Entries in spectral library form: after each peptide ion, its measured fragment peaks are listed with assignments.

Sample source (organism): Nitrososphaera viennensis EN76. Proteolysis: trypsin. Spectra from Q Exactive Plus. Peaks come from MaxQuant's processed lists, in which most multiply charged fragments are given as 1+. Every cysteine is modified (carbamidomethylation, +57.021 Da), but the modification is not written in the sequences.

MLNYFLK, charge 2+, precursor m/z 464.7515
361.025,999
104.053,869 imm M
217.137,814 a2
431.087,475
86.097,404 imm L/I
172.116,328
120.081,225 imm F
425.180,219 internal-NYF
70.066,185
684.371,172 y5
278.113,162 internal-NY
147.113,154 y1
343.016,147
360.029,141
74.061,134
260.197,124 y2
84.081,123 imm K-NH3
129.103,114 y1-H2O
73.048,114
797.453,102 y6
72.082,92
110.072,75
359.028,73
222.899,69
245.132,68 b2
91.058,58
130.086,55 y1-NH3
149.045,53
407.263,51 y3
391.197,50 internal-LNY
228.134,42 internal-LN
80.050,42
250.120,35 internal-NY-CO
834.707,29
570.330,28 y4
490.175,27
344.325,26
447.112,26
736.327,25
151.042,24
167.055,24
137.965,24
153.244,23
84.045,23
78.702,22
546.560,21
104.958,21
89.558,20
Est. probability: 0.99

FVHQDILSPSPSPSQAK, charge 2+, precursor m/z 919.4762
384.203,999 b3
898.460,906 y9
985.491,662 y10
530.293,474 y5
740.369,344 b6
627.288,327 b5
1098.580,281 y11
714.380,276 y7
1326.706,272 y13
853.459,239 b7
940.492,210 b8
796.406,138 y15++
1454.762,137 y14
266.125,133 internal-HQ
1855.616,113
404.597,110
313.145,102
334.849,96
158.272,92
245.378,90
245.351,88
Est. probability: 0.99

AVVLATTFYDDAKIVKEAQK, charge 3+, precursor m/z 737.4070
270.181,999 b3
171.113,993 b2
1756.910,473 y15
1828.949,440
185.164,300 internal-VL-CO
213.160,267 internal-VL
914.484,260 y16++
1407.752,207 y12
346.209,195 y3
225.160,183
702.415,167 y6
815.497,158 y7
383.265,144 b4
603.346,138 y5
1655.868,137 y14
284.197,131 internal-VLA
475.251,122 y4
1244.671,119 y11
1020.544,115 y18++
971.032,86 y17++
722.405,82
355.234,82
721.394,81
223.020,69
704.378,68 y12++
275.171,63 y2
905.478,62 y16-H2O++
1014.627,56 y9
351.202,51
226.118,49
777.919,49 y13++
173.128,48
256.165,46
971.519,43
201.123,43
1129.658,43 y10
175.120,43
507.815,40 y9++
403.197,40
829.418,37
869.963,36 y15-H2O++
795.461,35
485.246,35
1517.754,34
1245.691,33
652.944,32
157.098,32
426.314,31
252.134,30
189.452,29
385.244,29 internal-VLAT
249.124,27 internal-TF
Est. probability: 0.99